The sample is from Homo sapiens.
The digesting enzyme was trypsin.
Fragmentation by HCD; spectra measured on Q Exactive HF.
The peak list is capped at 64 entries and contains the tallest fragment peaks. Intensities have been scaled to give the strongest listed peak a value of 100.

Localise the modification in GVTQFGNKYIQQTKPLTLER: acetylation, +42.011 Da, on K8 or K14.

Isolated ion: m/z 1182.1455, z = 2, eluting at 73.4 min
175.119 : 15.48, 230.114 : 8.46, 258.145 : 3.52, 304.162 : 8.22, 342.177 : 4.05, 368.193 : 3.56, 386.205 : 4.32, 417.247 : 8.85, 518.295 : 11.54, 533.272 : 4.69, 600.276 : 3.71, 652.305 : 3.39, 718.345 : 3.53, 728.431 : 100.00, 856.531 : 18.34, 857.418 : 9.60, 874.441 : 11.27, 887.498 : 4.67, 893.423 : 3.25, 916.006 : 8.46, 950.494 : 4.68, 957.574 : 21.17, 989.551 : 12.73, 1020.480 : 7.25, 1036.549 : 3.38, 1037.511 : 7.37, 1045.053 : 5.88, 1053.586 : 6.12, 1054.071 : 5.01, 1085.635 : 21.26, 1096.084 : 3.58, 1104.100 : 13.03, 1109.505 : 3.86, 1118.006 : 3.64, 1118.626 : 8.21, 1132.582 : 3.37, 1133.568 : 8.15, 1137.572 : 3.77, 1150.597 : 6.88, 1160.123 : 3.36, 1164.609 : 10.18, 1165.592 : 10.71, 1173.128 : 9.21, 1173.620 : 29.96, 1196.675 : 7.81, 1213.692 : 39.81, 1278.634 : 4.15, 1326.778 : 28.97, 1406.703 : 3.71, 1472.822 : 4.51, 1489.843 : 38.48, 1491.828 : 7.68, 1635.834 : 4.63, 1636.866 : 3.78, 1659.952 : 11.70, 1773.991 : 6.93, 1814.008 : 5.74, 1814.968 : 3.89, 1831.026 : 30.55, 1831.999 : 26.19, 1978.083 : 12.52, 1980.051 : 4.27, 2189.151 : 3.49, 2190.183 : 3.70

The modification is placed on K8, which gives GVTQFGNK(+42.01)YIQQTKPLTLER. The signal assigned to y10 at 1213.692, y11 at 1326.778 and y12 at 1489.843 is compatible with K8 and not with K14.

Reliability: 0.90
Annotated peaks: {"y1": 175.119, "internal TQ": 230.114, "b3": 258.145, "y2": 304.162, "internal GNK(+42.01)": 342.177, "b4-H2O": 368.193, "b4": 386.205, "y3": 417.247, "y4": 518.295, "b5": 533.272, "y6": 728.431, "y7": 856.531, "b8-NH3": 857.418, "b8": 874.441, "y14²⁺": 887.498, "y15²⁺": 916.006, "y8": 957.574, "y16²⁺": 989.551, "b9-NH3": 1020.480, "b9": 1037.511, "y17-NH3²⁺": 1045.053, "y17²⁺": 1053.586, "y9": 1085.635, "y18²⁺": 1104.100, "b10-H2O": 1132.582, "b10-NH3": 1133.568, "b10": 1150.597, "prec-H2O²⁺": 1173.128, "prec-NH3²⁺": 1173.620, "y10-NH3": 1196.675, "y10": 1213.692, "y11": 1326.778, "b12": 1406.703, "y12-NH3": 1472.822, "y12": 1489.843, "b14": 1635.834, "y13": 1659.952, "y14": 1773.991, "y15-NH3": 1814.008, "y15": 1831.026, "y16": 1978.083, "b19": 2189.151, "y18-NH3": 2190.183}